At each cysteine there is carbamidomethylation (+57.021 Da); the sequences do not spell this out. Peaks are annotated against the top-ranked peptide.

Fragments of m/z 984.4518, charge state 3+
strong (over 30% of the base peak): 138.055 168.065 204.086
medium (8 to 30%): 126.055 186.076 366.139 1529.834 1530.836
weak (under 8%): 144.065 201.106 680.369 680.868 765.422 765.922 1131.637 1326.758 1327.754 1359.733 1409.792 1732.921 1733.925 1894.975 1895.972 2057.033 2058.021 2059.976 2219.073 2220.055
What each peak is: none made
Peptide: no reliable match
Measured neutral mass: 2950.334 Da

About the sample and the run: The peptides come from proteins digested with trypsin. Source instrument: Q Exactive.